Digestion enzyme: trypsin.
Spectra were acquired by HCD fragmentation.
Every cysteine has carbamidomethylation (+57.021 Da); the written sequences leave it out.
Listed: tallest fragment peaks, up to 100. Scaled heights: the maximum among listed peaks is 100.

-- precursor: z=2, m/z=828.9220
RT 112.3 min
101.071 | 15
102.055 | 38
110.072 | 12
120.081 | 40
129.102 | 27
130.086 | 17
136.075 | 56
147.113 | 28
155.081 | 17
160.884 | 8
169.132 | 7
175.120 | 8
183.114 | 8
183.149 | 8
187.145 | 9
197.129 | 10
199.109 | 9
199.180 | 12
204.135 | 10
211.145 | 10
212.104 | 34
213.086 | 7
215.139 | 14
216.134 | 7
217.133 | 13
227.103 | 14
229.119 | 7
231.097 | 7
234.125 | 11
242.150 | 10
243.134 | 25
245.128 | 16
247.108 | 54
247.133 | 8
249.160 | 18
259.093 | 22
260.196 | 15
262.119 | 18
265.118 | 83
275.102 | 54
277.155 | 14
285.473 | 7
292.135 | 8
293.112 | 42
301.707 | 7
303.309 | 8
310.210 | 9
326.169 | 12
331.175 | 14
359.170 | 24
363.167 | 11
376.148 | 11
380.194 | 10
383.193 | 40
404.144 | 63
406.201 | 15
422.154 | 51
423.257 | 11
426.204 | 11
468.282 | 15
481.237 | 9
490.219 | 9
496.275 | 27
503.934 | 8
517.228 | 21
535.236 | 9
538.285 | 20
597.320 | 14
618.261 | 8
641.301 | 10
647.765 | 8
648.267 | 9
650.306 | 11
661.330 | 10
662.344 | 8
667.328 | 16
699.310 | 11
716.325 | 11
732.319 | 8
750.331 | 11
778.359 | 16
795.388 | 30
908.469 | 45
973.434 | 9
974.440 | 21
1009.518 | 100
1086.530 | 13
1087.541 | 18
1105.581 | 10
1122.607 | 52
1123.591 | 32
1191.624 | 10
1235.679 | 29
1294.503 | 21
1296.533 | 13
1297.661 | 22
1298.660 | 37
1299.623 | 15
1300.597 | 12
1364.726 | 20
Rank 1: EYELLTLQEDYIK (very strong)
Modifications: none; Mass error: +0.0 ppm; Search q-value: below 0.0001; Neutral mass: 1655.829 Da; Residues whose order the peaks leave open: E1-Y2
Peak labels: y1 at 147.113, y2 at 260.196, y3 at 423.257, y4 at 538.285, y5 at 667.328, y6 at 795.388, y7 at 908.469, y8 at 1009.518, y9 at 1122.607, y10 at 1235.679, y11 at 1364.726, b2 at 293.112, b3 at 422.154, b4 at 535.236, y1-H2O at 129.102, y1-NH3 at 130.086, y5-NH3 at 650.306, y6-NH3 at 778.359, y9-NH3 at 1105.581, b2-H2O at 275.102, b3-H2O at 404.144, b4-H2O at 517.228, a1 at 102.055, a2 at 265.118, internal LT-CO at 187.145, internal LT-H2O at 197.129, internal LT at 215.139, internal LQ at 242.150, internal EL at 243.134, internal YI-CO at 249.160, internal YI at 277.155, imm Q at 101.071, imm Y at 136.075